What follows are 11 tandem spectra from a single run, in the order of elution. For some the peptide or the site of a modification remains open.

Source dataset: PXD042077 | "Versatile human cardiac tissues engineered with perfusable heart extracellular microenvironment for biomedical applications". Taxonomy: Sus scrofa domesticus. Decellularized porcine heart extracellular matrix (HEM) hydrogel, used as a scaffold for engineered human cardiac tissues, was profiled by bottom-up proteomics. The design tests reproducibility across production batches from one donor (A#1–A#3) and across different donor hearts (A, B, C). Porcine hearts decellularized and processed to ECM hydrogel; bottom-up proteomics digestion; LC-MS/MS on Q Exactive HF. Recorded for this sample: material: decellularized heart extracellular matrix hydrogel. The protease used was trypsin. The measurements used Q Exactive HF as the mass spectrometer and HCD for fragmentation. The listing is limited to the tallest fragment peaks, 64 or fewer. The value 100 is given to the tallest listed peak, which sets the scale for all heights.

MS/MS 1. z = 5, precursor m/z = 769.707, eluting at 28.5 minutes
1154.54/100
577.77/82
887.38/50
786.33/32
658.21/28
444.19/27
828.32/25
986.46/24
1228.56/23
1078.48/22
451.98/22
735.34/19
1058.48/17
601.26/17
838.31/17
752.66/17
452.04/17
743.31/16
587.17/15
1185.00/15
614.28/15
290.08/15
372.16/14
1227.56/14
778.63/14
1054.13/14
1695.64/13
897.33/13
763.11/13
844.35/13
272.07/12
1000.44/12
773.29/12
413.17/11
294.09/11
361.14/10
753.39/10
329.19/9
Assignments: 601.26 is y4 | 786.33 is y6 +GQ | 887.38 is y7 +T | 444.19 is y7^2 | 1154.54 is y10 +PGI | 577.77 is y10^2 | 1185.00 is y20^2 | 290.08 is b2 +C(cam)E | 587.17 is b4 +C(cam)H | 294.09 is b4^2 | 658.21 is b5 +A | 828.32 is b7 +LG | 272.07 is b2-H2O | 897.33 is b8-H2O | 361.14 is int. GSTN(deam)
Peptide call: C(cam)EC(cam)HALGSTN(deam)GQC(cam)DVHTGQC(cam)EC(cam)QPGITGQHC(cam)ER (moderate)

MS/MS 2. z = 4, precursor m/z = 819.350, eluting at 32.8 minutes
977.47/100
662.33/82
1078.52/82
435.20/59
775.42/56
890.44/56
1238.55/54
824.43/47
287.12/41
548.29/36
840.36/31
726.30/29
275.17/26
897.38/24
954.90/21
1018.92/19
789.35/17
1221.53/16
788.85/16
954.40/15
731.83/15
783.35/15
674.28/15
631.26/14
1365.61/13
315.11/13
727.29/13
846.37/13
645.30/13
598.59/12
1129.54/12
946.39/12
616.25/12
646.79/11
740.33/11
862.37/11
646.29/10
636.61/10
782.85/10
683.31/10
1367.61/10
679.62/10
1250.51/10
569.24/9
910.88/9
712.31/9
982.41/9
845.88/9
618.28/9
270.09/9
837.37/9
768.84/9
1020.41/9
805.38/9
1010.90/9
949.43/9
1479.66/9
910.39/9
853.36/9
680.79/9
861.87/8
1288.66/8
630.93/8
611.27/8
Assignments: 275.17 is y3 +GAK | 435.20 is y4 +C(cam) | 548.29 is y5 +L | 662.33 is y6 +N | 775.42 is y7 +I | 890.44 is y8 +D | 977.47 is y9 +S | 1078.52 is y10 +T | 1238.55 is y11 +C(cam) | 1367.61 is y12 +E | 853.36 is y22^3 | 315.11 is b2 +(cam)-C(cam)P | 616.25 is b5 +PGF | 982.41 is b8 +TQH | 646.29 is b11^2 +HTA | 726.30 is b12^2 +C(cam) | 782.85 is b13^2 +I | 840.36 is b14^2 +D | 897.38 is b15^2 +N | 598.59 is b15^3 | 954.40 is b16^2 +N | 636.61 is b16^3 | 1018.92 is b17^2 +E | 679.62 is b17^3 | 645.30 is y6-NH3 | 1221.53 is y11-NH3 | 611.27 is y11-NH3^2 | 287.12 is a2 | 646.79 is b11^2+i | 783.35 is b13^2+i | 954.90 is b16^2+i
Peptide call: (cam)-C(cam)PPGFTQHHTAC(cam)IDNNEC(cam)TSDINLC(cam)GAK (moderate)

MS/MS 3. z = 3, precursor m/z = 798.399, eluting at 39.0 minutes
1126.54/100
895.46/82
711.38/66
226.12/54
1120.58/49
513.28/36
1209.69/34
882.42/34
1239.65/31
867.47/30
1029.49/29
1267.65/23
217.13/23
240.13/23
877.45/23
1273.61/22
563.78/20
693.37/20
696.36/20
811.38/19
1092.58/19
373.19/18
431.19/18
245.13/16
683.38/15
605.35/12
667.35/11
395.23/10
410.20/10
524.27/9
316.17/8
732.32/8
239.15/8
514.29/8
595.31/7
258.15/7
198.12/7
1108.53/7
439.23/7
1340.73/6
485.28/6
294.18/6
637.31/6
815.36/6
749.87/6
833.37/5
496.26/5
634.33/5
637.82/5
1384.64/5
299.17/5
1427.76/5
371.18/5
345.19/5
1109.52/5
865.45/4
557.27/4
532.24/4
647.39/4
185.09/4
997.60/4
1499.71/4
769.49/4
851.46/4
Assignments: 294.18 is y2 +FK | 395.23 is y3 +T | 524.27 is y4 +E | 595.31 is y5 +A | 696.36 is y6 +T | 811.38 is y7 +D | 882.42 is y8 +A | 1029.49 is y9 +F | 1126.54 is y10 +P | 563.78 is y10^2 | 1273.61 is y11 +F | 637.31 is y11^2 | 749.87 is y13^2 +PQ | 513.28 is b4 | 711.38 is b6 +PT | 895.46 is b8 +PS | 1120.58 is b10 +PQ | 1267.65 is b11 +F | 634.33 is b11^2 | 1108.53 is y10-H2O | 1109.52 is y10-NH3 | 1384.64 is y12-NH3 | 496.26 is b4-NH3 | 693.37 is b6-H2O | 877.45 is b8-H2O | 439.23 is b8-H2O^2 | 485.28 is a4 | 683.38 is a6 | 867.47 is a8 | 1092.58 is a10 | 1239.65 is a11 | 185.09 is int. PS | 198.12 is int. PQ-CO | 217.13 is int. FP-CO | 226.12 is int. PQ | 245.13 is int. FP | 316.17 is int. PFA | 373.19 is int. PQF | 410.20 is int. PSPQ | 431.19 is int. PFAD | 532.24 is int. PFADT | 557.27 is int. PSPQF
Peptide call: (cam)-VRAEPTPSPQFPFADTAETFK (weak); or VRAE(cam)PTPSPQFPFADTAETFK (very weak)
The peaks do not settle the modification site.

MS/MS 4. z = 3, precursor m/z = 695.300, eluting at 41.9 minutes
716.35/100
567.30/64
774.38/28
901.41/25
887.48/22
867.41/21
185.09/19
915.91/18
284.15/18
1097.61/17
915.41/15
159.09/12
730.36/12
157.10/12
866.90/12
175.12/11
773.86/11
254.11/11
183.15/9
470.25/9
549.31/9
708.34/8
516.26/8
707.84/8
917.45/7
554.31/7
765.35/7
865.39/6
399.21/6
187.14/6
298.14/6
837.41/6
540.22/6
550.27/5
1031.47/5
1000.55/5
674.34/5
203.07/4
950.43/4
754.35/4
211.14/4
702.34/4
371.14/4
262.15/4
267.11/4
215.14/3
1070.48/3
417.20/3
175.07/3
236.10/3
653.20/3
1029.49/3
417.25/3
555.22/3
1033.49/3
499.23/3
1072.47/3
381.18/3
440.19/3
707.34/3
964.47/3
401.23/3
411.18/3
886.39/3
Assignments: 175.12 is y1 +R | 262.15 is y2 +S | 399.21 is y3 +H | 470.25 is y4 +A | 567.30 is y5 +P | 284.15 is y5^2 | 730.36 is y6 +Y | 1031.47 is y8 +DW | 716.35 is y11^2 +PFR | 773.86 is y12^2 +D | 866.90 is y13^2 +W | 185.09 is b2 +SP | 653.20 is b5 +S(ph)WD | 550.27 is y5-NH3 | 707.34 is y11-H2O^2 | 707.84 is y11-NH3^2 | 765.35 is y12-NH3^2 | 901.41 is y14-H3PO4^2 | 254.11 is b3-H3PO4 | 440.19 is b4-H3PO4 | 555.22 is b5-H3PO4 | 157.10 is a2 | 401.23 is int. PFR | 516.26 is int. DPFR | 702.34 is int. PFRDW | 159.09 is imm W | 708.34 is y11-NH3^2+i | 867.41 is y13^2+i
Peptide call: SPS(ph)WDPFRDWYPAHSR (very strong)
Formula: C93H123N26O28P
Bond coverage: 11 of 15

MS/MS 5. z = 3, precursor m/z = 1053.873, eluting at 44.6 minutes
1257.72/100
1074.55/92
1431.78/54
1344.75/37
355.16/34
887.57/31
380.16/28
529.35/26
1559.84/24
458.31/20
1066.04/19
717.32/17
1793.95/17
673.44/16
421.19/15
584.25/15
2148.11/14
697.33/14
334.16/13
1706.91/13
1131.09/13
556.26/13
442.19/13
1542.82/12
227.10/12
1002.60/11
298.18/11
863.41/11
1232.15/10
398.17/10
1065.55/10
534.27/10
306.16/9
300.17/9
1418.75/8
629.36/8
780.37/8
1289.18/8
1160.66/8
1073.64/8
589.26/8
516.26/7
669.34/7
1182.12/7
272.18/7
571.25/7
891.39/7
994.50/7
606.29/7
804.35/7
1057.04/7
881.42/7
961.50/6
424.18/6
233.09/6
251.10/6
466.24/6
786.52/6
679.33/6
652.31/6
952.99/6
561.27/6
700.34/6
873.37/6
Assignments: nothing assigned
Peptide call: unidentified

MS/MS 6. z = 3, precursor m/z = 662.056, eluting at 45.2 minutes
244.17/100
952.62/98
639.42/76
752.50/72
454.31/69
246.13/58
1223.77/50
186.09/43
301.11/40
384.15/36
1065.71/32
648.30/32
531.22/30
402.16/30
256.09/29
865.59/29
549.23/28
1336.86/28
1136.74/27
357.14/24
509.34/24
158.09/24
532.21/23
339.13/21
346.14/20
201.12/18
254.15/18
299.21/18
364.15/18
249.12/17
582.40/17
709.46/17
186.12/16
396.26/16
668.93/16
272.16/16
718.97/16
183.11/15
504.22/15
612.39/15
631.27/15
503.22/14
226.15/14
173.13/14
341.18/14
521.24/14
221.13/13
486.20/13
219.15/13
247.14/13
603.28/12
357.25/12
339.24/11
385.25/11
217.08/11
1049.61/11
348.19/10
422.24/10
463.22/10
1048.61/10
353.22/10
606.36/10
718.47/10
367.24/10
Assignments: 244.17 is y2 +PK | 357.25 is y3 +L | 454.31 is y4 +P | 582.40 is y5 +K | 639.42 is y6 +G | 752.50 is y7 +L | 865.59 is y8 +I | 952.62 is y9 +S | 1065.71 is y10 +I | 1136.74 is y11 +A | 1223.77 is y12 +S | 612.39 is y12^2 | 1336.86 is y13 +L | 668.93 is y13^2 | 718.47 is y14^2 +V | 186.09 is b2 +(cam)-AG | 301.11 is b3 +D | 402.16 is b4 +T | 549.23 is b5 +F | 648.30 is b6 +V | 226.15 is y2-H2O | 339.24 is y3-H2O | 709.46 is y14-H2O^2 | 384.15 is b4-H2O | 531.22 is b5-H2O | 158.09 is a2 | 521.24 is a5 | 173.13 is int. LS-CO | 183.11 is int. LS-H2O | 186.12 is int. GK | 201.12 is int. LS | 217.08 is int. DT | 219.15 is int. FV-CO | 221.13 is int. TF-CO | 247.14 is int. FV | 249.12 is int. TF | 254.15 is int. LSA-H2O | 272.16 is int. LSA | 299.21 is int. LGK | 346.14 is int. DTF-H2O | 348.19 is int. TFV | 364.15 is int. DTF | 385.25 is int. LSAI | 396.26 is int. LGKP | 463.22 is int. DTFV | 718.97 is y14^2+i
Peptide call: (cam)-AGDTFVLSAISILGKPLPK (moderate)

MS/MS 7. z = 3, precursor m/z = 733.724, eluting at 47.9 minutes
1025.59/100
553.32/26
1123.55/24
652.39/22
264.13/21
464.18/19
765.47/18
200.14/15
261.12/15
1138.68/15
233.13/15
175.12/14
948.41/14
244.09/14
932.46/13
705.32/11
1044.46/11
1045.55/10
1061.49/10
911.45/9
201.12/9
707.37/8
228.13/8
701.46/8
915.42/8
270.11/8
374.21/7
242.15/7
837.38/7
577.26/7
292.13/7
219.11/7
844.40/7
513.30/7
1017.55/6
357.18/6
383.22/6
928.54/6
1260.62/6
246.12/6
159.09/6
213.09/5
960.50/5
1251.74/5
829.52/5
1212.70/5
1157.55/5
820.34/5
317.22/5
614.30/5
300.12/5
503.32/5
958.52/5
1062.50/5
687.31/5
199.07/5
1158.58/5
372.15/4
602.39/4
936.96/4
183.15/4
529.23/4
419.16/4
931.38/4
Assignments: 175.12 is y1 +R | 383.22 is y3 +AH | 553.32 is y5 +GI | 652.39 is y6 +V | 765.47 is y7 +I | 928.54 is y8 +Y | 1025.59 is y9 +P | 513.30 is y9^2 | 1138.68 is y10 +L | 292.13 is b2 +(cam)-SF | 464.18 is b4 +GD | 577.26 is b5 +L | 705.32 is b6 +Q | 820.34 is b7 +D | 948.41 is b8 +Q | 1061.49 is b9 +L | 687.31 is b6-H2O | 931.38 is b8-NH3 | 1044.46 is b9-NH3 | 1157.55 is b10-NH3 | 264.13 is a2 | 233.13 is int. PY-CO | 242.15 is int. LQ | 244.09 is int. QD | 261.12 is int. PY | 357.18 is int. DLQ | 372.15 is int. QDQ | 374.21 is int. LPY
Peptide call: (cam)-SFGDLQDQLLPYIVGIAHR (moderate)

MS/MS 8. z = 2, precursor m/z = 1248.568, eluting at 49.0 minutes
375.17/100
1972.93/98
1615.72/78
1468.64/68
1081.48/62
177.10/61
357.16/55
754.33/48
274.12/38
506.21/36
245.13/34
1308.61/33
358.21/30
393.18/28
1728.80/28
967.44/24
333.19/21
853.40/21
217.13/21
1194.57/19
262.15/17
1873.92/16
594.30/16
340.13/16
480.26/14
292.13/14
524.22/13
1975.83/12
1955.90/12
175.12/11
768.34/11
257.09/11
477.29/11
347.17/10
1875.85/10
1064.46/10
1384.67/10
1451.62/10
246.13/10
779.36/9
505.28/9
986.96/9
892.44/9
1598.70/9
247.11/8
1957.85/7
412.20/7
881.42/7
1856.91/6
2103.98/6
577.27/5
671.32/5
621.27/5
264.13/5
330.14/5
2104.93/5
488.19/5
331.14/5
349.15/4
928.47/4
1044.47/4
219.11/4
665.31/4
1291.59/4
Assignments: 175.12 is y1 +R | 262.15 is y2 +S | 333.19 is y3 +A | 480.26 is y4 +F | 594.30 is y5 +N | 754.33 is y6 +C(cam) | 853.40 is y7 +V | 967.44 is y8 +N | 1081.48 is y9 +N | 1194.57 is y10 +I | 1308.61 is y11 +N | 1468.64 is y12 +C(cam) | 1615.72 is y13 +F | 1728.80 is y14 +L | 1875.85 is y15 +F | 1972.93 is y16 +P | 986.96 is y16^2 | 292.13 is b2 +(cam)-FS | 393.18 is b3 +T | 524.22 is b4 +M | 621.27 is b5 +P | 768.34 is b6 +F | 881.42 is b7 +L | 577.27 is y5-NH3 | 1064.46 is y9-NH3 | 1291.59 is y11-NH3 | 1451.62 is y12-NH3 | 1955.90 is y16-NH3 | 274.12 is b2-H2O | 375.17 is b3-H2O | 506.21 is b4-H2O | 177.10 is a1 | 264.13 is a2 | 217.13 is int. PF-CO | 219.11 is int. FA | 245.13 is int. PF | 358.21 is int. PFL | 488.19 is int. NNVC(cam) | 505.28 is int. PFLF | 665.31 is int. PFLFC(cam) | 779.36 is int. PFLFC(cam)N
Peptide call: (cam)-FSTMPFLFC(cam)NINNVC(cam)NFASR (moderate)

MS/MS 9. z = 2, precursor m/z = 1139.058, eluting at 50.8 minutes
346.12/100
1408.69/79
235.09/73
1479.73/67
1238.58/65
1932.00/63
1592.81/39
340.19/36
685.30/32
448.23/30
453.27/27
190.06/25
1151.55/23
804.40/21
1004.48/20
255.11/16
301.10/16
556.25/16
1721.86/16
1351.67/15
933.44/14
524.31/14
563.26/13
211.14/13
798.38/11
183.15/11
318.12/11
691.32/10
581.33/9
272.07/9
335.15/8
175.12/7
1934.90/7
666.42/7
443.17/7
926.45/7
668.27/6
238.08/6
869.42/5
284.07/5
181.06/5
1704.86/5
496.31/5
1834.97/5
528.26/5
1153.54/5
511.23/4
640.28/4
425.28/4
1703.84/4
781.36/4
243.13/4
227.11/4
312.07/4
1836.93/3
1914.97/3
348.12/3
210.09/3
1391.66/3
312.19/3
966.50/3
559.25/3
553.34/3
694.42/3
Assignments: 175.12 is y1 +R | 335.15 is y2 +C(cam) | 448.23 is y3 +L | 563.26 is y4 +D | 691.32 is y5 +Q | 804.40 is y6 +L | 933.44 is y7 +E | 1004.48 is y8 +A | 1151.55 is y9 +F | 1238.58 is y10 +S | 1351.67 is y11 +L | 1408.69 is y12 +G | 1479.73 is y13 +A | 1592.81 is y14 +L | 1721.86 is y15 +E | 1932.00 is y17 +PL | 966.50 is y17^2 | 346.12 is b2 +(cam)-C(cam)Q | 443.17 is b3 +P | 556.25 is b4 +L | 685.30 is b5 +E | 798.38 is b6 +L | 869.42 is b7 +A | 1391.66 is y12-NH3 | 1703.84 is y15-H2O | 1914.97 is y17-NH3 | 668.27 is b5-NH3 | 781.36 is b6-NH3 | 190.06 is a1 | 318.12 is a2 | 528.26 is a4 | 183.15 is int. PL-CO | 211.14 is int. PL | 243.13 is int. LE | 340.19 is int. PLE | 453.27 is int. PLEL | 524.31 is int. PLELA | 581.33 is int. PLELAG | 1704.86 is y15-H2O+i
Peptide call: (cam)-C(cam)QPLELAGLSFAELQDLC(cam)R (moderate)

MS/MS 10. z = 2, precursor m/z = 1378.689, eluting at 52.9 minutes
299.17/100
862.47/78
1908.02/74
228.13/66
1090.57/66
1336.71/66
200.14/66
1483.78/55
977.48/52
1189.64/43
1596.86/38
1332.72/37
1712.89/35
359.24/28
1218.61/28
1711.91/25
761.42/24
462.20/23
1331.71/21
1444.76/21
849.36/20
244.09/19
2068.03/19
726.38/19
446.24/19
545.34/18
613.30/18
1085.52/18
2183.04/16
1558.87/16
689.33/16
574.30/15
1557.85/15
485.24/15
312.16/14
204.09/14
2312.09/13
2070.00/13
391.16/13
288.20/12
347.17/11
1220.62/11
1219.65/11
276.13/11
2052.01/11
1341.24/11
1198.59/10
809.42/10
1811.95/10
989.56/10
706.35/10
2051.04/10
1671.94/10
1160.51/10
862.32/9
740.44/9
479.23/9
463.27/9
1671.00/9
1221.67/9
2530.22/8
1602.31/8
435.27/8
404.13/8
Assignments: 288.20 is y2 +LR | 359.24 is y3 +A | 545.34 is y5 +SV | 761.42 is y7 +SE | 862.47 is y8 +T | 977.48 is y9 +D | 1090.57 is y10 +L | 1189.64 is y11 +V | 1336.71 is y12 +F | 1483.78 is y13 +F | 1596.86 is y14 +L | 1711.91 is y15 +D | 1908.02 is y17 +PV | 2068.03 is y18 +C(cam) | 2183.04 is y19 +D | 228.13 is b2 +(cam)-AV | 299.17 is b3 +A | 446.24 is b4 +F | 574.30 is b5 +Q | 689.33 is b6 +D | 849.36 is b7 +C(cam) | 1160.51 is b10 +PVD | 2051.04 is y18-NH3 | 200.14 is a2 | 244.09 is int. QD | 276.13 is int. FQ | 312.16 is int. PVD | 347.17 is int. AFQ | 391.16 is int. FQD | 404.13 is int. QDC(cam) | 462.20 is int. AFQD
Peptide call: (cam)-AVAFQDC(cam)PVDLFFVLDTSESVALR (moderate)

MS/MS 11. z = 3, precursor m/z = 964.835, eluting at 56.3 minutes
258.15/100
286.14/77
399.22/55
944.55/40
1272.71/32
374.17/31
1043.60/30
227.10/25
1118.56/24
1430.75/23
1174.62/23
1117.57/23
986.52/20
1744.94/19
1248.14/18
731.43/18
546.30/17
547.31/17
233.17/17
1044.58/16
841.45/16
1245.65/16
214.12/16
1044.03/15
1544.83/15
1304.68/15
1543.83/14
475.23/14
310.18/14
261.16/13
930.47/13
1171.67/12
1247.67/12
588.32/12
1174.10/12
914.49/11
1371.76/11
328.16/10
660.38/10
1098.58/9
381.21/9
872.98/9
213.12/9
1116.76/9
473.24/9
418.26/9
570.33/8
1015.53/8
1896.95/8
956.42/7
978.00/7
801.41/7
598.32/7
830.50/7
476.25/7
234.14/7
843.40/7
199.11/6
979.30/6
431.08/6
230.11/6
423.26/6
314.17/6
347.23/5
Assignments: 310.18 is y2 +YK | 423.26 is y3 +L | 570.33 is y4 +F | 841.45 is y6 +RD | 1098.58 is y9 +SAV | 1245.65 is y10 +F | 1430.75 is y12 +GQ | 1543.83 is y13 +L | 914.49 is y16^2 +GNL | 986.52 is y18^2 +GS | 1044.03 is y19^2 +D | 1117.57 is y20^2 +F | 1174.10 is y21^2 +L | 286.14 is b2 +(cam)-DI | 399.22 is b3 +L | 546.30 is b4 +F | 978.00 is y18-NH3^2 | 381.21 is b3-H2O | 258.15 is a2 | 233.17 is int. LF-CO | 261.16 is int. LF | 1544.83 is y13+i
Peptide call: (cam)-DILFLFDGSGNLLGQFSAVRDFLYK (moderate)